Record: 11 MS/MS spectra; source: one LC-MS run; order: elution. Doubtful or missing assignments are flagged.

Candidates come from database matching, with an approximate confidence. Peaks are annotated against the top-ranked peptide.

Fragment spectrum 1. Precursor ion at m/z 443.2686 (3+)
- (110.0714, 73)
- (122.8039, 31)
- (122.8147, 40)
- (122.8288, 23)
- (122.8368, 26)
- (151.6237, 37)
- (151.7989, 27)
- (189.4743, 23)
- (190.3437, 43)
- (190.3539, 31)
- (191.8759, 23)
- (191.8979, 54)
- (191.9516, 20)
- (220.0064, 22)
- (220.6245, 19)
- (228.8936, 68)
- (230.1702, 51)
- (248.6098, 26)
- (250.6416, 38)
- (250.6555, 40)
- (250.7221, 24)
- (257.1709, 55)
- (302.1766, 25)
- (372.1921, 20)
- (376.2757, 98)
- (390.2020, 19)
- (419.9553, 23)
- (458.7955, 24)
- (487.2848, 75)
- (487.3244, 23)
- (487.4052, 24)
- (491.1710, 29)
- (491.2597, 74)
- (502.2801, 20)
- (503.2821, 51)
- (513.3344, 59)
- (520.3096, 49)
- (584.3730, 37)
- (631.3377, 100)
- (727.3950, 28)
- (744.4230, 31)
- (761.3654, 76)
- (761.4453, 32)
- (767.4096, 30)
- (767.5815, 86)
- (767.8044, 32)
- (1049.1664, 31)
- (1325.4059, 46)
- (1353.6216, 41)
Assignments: 376.28: y1, 513.33: y2, 257.17: y2++, 584.37: y3, 503.28: b2, 631.34: b3, 744.42: b4, 727.40: b4-NH3, 110.07: imm. H, 230.17: whole tag
Candidate: [TMT6plex]-SWQLAHK[TMT6plex] (60%)

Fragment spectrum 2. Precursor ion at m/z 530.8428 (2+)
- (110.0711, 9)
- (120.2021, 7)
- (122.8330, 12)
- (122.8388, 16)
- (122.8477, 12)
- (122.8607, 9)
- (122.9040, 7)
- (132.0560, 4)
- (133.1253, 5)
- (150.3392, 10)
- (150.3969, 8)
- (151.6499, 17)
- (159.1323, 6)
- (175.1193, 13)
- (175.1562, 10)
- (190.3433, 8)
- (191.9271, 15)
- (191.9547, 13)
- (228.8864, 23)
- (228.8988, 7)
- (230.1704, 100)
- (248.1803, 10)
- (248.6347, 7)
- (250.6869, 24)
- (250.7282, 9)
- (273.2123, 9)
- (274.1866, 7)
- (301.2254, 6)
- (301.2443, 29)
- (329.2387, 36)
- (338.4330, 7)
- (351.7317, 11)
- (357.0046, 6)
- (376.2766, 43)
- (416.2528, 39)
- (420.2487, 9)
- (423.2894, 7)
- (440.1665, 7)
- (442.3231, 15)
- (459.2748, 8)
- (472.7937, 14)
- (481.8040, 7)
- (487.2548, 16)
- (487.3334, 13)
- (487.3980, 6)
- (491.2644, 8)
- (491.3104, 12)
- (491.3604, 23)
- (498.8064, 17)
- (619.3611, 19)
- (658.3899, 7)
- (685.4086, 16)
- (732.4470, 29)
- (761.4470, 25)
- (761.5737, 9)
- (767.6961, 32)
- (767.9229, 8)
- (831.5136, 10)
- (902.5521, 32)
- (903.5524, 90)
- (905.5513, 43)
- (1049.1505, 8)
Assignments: no assignments
Candidate: no peptide assigned

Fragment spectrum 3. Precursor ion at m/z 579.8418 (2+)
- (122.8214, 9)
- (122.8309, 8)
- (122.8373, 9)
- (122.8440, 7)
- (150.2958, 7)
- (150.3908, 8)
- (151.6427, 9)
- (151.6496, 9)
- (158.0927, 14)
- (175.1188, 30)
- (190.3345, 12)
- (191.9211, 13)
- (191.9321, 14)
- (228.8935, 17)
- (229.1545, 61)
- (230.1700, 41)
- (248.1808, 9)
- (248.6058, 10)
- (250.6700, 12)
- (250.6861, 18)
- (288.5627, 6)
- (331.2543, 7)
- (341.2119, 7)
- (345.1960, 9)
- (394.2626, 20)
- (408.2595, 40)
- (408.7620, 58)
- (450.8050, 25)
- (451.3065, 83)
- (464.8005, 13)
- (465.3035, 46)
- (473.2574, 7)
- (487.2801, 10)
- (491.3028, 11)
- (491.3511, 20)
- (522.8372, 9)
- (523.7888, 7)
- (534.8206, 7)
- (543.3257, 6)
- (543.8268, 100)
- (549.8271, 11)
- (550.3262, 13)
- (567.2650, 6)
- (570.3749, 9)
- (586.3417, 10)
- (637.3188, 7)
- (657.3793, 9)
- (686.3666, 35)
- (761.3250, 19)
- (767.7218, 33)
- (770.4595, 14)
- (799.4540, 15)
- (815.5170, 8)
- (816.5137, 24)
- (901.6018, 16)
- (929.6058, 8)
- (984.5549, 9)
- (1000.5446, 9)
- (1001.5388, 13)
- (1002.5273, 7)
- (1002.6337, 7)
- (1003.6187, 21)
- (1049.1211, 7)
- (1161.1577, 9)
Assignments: 175.12: y1, 345.20: b1, 473.26: b2, 586.34: b3, 657.38: b4, 770.46: b5, 984.55: b7, 158.09: y1-NH3, 230.17: whole tag
Candidate: [TMT6plex]-DQLALVDR (80%)

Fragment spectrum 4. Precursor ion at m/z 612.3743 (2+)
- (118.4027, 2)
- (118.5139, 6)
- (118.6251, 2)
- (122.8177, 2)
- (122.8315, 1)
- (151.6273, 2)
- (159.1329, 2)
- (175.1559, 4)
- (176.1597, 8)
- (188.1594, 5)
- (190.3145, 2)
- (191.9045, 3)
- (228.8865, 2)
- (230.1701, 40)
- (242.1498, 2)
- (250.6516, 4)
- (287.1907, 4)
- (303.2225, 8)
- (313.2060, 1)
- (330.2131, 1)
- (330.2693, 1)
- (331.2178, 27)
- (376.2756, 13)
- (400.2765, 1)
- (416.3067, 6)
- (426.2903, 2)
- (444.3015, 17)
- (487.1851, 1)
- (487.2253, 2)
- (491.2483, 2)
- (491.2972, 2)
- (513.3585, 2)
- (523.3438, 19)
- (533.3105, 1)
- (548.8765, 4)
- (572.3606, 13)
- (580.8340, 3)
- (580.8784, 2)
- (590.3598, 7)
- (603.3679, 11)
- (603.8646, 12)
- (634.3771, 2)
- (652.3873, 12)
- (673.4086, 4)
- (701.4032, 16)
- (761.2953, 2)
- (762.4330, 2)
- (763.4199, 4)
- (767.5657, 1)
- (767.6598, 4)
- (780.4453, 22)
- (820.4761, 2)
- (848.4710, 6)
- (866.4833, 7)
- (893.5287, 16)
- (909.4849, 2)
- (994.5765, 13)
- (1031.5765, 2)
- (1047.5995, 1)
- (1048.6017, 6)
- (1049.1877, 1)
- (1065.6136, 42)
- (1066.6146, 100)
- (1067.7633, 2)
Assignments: no assignments
Candidate: not identified

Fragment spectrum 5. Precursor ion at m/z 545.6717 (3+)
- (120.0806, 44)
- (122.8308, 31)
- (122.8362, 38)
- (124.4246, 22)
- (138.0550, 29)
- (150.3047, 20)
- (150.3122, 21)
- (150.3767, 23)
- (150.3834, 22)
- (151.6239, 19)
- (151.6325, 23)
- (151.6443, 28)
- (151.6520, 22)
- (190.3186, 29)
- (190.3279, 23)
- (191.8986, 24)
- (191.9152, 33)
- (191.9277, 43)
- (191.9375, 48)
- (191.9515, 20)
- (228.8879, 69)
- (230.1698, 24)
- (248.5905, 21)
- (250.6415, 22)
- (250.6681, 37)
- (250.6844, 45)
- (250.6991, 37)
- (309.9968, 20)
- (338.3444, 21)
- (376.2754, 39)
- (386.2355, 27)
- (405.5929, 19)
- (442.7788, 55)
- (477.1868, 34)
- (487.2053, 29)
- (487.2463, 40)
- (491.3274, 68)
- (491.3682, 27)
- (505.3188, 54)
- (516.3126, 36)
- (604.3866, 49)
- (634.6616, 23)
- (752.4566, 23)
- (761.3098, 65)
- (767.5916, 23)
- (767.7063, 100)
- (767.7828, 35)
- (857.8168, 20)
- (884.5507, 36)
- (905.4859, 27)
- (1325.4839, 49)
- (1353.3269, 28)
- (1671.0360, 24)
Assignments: 376.28: y1, 505.32: y2, 604.39: y3, 386.24: b6++, 884.55: b7, 442.78: b7++, 516.31: b8++, 120.08: imm. F, 230.17: whole tag
Candidate: [TMT6plex]-RGVAGTIFVEK[TMT6plex] (80%)

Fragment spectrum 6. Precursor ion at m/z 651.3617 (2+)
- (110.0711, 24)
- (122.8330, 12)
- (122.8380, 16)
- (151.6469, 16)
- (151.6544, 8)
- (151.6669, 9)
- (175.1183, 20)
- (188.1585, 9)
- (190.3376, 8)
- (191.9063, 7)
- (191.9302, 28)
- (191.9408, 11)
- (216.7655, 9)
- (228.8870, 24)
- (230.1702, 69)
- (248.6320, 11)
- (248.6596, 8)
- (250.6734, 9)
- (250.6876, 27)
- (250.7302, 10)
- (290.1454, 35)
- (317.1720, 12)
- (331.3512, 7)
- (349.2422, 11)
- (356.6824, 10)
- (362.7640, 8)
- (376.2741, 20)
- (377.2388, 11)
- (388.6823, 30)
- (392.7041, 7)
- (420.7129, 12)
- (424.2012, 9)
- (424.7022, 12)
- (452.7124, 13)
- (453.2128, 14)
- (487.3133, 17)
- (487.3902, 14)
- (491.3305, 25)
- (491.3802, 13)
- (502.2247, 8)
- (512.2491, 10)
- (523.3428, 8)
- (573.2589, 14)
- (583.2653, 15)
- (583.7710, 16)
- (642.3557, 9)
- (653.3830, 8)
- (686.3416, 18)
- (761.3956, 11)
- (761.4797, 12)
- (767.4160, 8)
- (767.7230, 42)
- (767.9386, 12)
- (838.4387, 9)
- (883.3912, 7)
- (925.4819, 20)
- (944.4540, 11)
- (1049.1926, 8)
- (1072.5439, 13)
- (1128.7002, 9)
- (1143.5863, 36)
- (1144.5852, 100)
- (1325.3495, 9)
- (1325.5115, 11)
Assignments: 376.27: y1, 523.34: y2, 767.42: y4, 838.44: y5, 925.48: y6, 377.24: b1, 349.24: a1, 642.36: precursor-H2O++, 230.17: whole tag
Candidate: [TMT6plex]-FSADEFK[TMT6plex] (70%)

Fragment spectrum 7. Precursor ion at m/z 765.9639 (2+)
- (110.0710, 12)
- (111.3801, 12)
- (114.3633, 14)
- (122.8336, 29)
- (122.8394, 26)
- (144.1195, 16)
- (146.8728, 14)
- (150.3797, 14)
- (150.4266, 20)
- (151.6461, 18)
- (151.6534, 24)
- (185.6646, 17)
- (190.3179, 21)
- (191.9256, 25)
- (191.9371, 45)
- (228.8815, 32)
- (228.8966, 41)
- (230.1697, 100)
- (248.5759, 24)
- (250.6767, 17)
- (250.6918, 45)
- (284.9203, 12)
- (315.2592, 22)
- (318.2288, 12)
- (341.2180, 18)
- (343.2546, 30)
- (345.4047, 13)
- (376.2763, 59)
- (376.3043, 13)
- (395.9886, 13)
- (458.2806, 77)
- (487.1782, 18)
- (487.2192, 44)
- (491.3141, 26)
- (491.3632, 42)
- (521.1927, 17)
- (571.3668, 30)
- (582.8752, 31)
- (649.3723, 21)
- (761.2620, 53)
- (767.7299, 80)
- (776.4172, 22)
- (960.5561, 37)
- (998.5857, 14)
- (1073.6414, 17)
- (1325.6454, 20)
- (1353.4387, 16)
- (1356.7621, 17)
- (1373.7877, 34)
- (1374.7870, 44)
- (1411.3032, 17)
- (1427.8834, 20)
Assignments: 376.28: y1, 649.37: y4, 960.56: y7, 1073.64: y8, 343.25: b1, 458.28: b2, 571.37: b3, 315.26: a1, 230.17: whole tag
Candidate: [TMT6plex]-IDLPTISADK[TMT6plex] (70%)

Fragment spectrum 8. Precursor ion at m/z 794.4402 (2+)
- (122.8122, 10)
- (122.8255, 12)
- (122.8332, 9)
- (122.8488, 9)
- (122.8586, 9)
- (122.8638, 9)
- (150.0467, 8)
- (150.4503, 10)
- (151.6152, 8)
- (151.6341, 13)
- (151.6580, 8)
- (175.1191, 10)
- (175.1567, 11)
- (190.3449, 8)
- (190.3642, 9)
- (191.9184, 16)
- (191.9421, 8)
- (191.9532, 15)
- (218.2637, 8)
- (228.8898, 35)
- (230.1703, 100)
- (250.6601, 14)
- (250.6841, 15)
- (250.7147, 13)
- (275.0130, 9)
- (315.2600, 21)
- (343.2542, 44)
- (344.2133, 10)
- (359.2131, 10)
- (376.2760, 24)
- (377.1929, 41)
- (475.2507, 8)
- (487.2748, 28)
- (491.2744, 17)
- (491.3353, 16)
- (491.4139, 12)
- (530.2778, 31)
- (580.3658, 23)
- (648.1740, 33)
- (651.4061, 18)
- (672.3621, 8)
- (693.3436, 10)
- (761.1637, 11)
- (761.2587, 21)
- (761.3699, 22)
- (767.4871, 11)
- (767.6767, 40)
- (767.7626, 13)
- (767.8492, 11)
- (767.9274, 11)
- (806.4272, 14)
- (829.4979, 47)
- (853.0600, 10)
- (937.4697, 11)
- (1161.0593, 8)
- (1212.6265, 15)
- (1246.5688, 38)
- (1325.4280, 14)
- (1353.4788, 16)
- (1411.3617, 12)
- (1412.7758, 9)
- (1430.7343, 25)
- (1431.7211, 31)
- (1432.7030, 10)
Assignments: 376.28: y1, 580.37: y3, 651.41: y4, 344.21: b1, 530.28: b3, 693.34: b4, 806.43: b5, 937.47: b6, 230.17: whole tag
Candidate: [TMT6plex]-NADYLMAGFK[TMT6plex] (90%)
Bonds covered: 7 of 9

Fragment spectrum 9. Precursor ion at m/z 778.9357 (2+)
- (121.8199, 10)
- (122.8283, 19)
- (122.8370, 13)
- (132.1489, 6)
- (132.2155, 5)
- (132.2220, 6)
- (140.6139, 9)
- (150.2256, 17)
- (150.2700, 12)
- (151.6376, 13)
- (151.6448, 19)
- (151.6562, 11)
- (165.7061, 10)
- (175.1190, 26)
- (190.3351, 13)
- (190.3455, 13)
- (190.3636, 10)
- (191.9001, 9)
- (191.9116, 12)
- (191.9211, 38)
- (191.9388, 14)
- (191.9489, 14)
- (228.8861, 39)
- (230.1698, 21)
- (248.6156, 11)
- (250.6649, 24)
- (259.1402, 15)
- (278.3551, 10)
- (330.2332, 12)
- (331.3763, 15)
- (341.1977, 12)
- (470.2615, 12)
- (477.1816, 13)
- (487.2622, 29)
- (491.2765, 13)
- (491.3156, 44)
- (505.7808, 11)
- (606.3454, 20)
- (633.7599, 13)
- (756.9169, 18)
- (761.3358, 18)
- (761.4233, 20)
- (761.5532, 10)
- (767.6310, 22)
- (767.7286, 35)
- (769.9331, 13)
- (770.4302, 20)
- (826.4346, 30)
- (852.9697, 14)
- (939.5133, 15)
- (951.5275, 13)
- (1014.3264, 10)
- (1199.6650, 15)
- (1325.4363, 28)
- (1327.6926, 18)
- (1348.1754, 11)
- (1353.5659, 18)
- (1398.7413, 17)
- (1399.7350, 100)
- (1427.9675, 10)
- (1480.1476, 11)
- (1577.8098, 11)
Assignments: 175.12: y1, 951.53: y9, 606.35: b4, 826.43: b6, 939.51: b7, 259.14: y2-NH3, 330.23: a2, 769.93: precursor-H2O++, 770.43: precursor-NH3++, 230.17: whole tag
Candidate: [TMT6plex]-GATFYGIAASLTR (80%)

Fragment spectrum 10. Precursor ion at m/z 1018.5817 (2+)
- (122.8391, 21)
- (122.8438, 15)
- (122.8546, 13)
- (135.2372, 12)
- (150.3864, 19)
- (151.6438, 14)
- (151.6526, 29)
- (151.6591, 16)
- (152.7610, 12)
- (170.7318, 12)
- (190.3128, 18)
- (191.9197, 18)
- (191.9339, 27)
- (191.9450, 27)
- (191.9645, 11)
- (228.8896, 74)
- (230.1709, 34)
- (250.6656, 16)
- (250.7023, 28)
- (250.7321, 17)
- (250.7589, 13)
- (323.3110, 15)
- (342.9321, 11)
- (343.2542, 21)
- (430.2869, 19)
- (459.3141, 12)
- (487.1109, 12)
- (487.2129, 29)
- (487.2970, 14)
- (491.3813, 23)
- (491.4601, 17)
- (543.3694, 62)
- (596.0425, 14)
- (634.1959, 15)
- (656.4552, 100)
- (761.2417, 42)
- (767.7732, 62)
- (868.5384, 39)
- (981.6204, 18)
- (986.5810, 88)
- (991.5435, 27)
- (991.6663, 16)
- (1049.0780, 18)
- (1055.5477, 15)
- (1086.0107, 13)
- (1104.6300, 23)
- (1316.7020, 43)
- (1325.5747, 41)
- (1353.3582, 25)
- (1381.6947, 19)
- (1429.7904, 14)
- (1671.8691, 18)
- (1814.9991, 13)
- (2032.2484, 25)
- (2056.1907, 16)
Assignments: 1055.55: y7, 343.25: b1, 430.29: b2, 543.37: b3, 656.46: b4, 868.54: b6, 981.62: b7, 459.31: y2-CH4SO, 991.54: y7-CH4SO, 1104.63: y8-CH4SO, 1316.70: y10-CH4SO, 1429.79: y11-CH4SO, 986.58: precursor-CH4SO++, 230.17: whole tag
Candidate: [TMT6plex]-LSLLPDLPGSYQM[Oxidation]K[TMT6plex] (80%)

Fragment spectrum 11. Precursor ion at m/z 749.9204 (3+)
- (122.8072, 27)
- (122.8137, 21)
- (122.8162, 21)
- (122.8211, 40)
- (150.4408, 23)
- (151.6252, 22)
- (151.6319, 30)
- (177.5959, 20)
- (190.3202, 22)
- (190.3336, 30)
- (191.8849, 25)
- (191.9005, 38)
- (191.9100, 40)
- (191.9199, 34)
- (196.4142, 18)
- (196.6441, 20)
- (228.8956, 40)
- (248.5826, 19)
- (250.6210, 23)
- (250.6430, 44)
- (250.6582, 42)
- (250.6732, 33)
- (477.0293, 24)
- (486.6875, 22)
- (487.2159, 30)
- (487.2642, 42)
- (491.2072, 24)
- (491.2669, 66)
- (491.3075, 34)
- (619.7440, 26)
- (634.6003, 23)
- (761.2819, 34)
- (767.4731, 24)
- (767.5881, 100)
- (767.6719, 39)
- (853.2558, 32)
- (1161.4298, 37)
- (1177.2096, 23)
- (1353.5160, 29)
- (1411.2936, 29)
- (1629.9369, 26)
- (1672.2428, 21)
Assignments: no assignments
Candidate: no confident match

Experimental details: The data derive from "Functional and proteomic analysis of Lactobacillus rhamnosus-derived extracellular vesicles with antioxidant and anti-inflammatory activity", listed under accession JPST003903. Species sampled: Lacticaseibacillus rhamnosus. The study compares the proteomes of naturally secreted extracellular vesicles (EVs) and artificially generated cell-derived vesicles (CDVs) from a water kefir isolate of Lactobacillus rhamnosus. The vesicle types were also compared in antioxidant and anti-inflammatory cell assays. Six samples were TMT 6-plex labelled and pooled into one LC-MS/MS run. Conditions of this sample: strain: BS-Pro-8 (KCTC 15876BP); material: bacterial vesicles (extracellular vesicles and cell-derived vesicles, pooled); method: TMT 6-plex, nano-LC C18, Orbitrap Exploris 480; tmt channels: extracellular vesicles and cell-derived vesicles. The proteins were cleaved with trypsin. Tandem mass spectra were obtained by HCD.